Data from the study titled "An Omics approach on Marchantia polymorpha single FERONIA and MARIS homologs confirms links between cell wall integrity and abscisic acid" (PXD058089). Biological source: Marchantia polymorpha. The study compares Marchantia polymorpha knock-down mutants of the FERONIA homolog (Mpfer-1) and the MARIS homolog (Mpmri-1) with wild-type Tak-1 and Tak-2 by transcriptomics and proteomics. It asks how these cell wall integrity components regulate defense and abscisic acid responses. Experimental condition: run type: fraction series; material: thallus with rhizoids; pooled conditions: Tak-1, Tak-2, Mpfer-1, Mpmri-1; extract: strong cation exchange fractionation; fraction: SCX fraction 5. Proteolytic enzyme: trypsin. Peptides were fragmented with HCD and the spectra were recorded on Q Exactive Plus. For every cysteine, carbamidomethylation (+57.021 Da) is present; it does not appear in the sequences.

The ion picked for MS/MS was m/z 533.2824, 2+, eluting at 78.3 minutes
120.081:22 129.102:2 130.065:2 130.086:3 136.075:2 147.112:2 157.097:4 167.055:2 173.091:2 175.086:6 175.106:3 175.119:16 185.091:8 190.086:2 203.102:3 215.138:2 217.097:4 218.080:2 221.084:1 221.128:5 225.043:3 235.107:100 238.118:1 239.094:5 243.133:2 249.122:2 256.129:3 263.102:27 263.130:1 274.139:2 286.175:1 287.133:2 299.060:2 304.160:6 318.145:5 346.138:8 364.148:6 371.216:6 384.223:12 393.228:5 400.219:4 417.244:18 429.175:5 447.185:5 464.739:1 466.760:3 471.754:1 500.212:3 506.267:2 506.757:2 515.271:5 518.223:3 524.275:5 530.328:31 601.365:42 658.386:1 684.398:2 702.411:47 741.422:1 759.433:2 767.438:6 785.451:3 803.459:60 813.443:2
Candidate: DFTTAILER
Confidence: 99%
Elemental formula: C47H76N12O16 | Calculated monoisotopic mass: 1064.5502 Da | Precursor mass error: +0.0 ppm | Share of listed intensity explained: 82% | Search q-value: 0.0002 | Taxon: Marchantia polymorpha | Order taken from the database: D1-F2
Annotation: 175.119 is y1; 304.160 is y2; 417.244 is y3; 530.328 is y4; 601.365 is y5; 702.411 is y6; 803.459 is y7; 263.102 is b2; 364.148 is b3; 287.133 is y2-17; 400.219 is y3-17; 684.398 is y6-18; 785.451 is y7-18; 393.228 is y7-18^2; 466.760 is y8-18^2; 346.138 is b3-18; 447.185 is b4-18; 518.223 is b5-18; 235.107 is a2; 524.275 is parent-18^2; 173.091 is int(TA); 175.106 is int(TT-28); 185.091 is int(TT-18); 203.102 is int(TT); 215.138 is int(LE-28); 221.128 is int(FT-28); 243.133 is int(LE); 249.122 is int(FT); 256.129 is int(TTA-18); 274.139 is int(TTA); 286.175 is int(TAI); 120.081 is immonium F